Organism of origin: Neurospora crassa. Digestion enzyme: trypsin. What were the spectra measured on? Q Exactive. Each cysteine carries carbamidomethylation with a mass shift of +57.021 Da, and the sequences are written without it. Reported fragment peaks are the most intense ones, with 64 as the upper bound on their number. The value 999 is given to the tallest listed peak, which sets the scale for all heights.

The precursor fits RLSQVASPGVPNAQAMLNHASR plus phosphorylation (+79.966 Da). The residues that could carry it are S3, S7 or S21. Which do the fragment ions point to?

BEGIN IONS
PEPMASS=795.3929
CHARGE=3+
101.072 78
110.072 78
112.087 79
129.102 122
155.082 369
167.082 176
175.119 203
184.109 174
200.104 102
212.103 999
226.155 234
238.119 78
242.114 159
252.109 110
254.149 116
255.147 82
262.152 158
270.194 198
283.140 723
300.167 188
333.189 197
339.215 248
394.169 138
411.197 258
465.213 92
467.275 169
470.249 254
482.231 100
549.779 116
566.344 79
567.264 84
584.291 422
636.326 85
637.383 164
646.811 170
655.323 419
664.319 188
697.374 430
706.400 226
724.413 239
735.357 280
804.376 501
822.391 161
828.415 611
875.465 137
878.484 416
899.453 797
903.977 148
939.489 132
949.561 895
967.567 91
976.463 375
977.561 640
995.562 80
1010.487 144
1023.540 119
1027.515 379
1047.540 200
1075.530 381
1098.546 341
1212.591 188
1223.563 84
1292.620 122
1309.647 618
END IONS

S3 fits b5 at 664.319 and b6 at 735.357; the alternative, S7, fails to. y7 at 828.415, y8 at 899.453 and y12 at 1309.647 can be explained by S3 but not by S21. Assigned site S3: RLS[Phospho]QVASPGVPNAQAMLNHASR.

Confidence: 99%
Annotation:
101.072,Q immonium
110.072,H immonium
112.087,R-NH3 immonium
155.082,int PG
175.119,y1
184.109,int PN-CO
200.104,int AQ
212.103,int PN
242.114,int SPG
252.109,int NH
254.149,int PGV
262.152,y2
270.194,b2
283.140,int PNA
333.189,y3
339.215,b3-H3PO4
411.197,int PNAQ
467.275,b4-H3PO4
470.249,y4
549.779,y10 2+
566.344,b5-H3PO4
567.264,y5-NH3
584.291,y5
636.326,a5
637.383,b6-H3PO4
646.811,y12-NH3 2+
655.323,y12 2+
664.319,b5
697.374,y6
724.413,b7-H3PO4
735.357,b6
804.376,b7-H2O
822.391,b7
828.415,y7
878.484,b9-H3PO4
899.453,y8
976.463,b9
977.561,b10-H3PO4
1010.487,y9-NH3
1027.515,y9
1047.540,a10
1075.530,b10
1098.546,y10
1212.591,y11
1292.620,y12-NH3
1309.647,y12